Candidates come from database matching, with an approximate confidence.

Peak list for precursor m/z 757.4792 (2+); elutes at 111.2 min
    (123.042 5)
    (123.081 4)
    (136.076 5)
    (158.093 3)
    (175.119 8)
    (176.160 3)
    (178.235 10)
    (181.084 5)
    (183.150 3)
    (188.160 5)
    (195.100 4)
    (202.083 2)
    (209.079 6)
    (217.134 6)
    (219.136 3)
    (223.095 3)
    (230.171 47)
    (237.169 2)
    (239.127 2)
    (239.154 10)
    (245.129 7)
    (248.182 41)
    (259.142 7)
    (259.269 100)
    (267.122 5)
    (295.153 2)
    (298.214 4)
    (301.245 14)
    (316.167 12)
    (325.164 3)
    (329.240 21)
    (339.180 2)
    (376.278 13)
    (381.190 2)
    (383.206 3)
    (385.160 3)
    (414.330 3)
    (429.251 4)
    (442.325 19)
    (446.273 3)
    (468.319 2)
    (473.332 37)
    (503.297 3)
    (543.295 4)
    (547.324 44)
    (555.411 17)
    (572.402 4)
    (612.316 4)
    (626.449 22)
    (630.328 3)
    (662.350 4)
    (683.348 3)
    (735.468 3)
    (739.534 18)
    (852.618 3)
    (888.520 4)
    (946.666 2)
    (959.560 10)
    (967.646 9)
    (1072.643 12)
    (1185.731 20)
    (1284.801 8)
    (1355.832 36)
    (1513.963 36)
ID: [TMT6plex]-VLLALIDTGLTR
Reliability: very strong, 99%
Modified residues: a TMT 6/10/11-plex tag on the N-terminus
Molecular formula: C66[13C]4H125N16[15N]O19
Mass error: -0.2 ppm
Cleavages seen: 9 of 11
Protein: Adenylosuccinate lyase (purB, P12047)
Location: 357-368
Organism: Bacillus subtilis
Peak assignments:
175.12,y1 +R
446.27,y4 +GLT
547.32,y5 +T
662.35,y6 +D
888.52,y8 +LI
959.56,y9 +A
1072.64,y10 +L
1185.73,y11 +L
329.24,b1 +[TMT6plex]-V
442.33,b2 +L
555.41,b3 +L
626.45,b4 +A
739.53,b5 +L
852.62,b6 +I
967.65,b7 +D
158.09,y1-NH3
259.14,y2-NH3
429.25,y4-NH3
301.25,a1
414.33,a2
1513.96,prec
298.21,int. LLA
230.17,intact tag

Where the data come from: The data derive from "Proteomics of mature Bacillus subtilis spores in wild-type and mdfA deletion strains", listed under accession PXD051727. Derived from Bacillus subtilis PY79. Experimental condition: strain: PY79; material: mature spores; extract: high pH reversed-phase peptide fraction; fraction: 8. The sample was digested using trypsin. The experiment used Orbitrap Fusion as its mass spectrometer.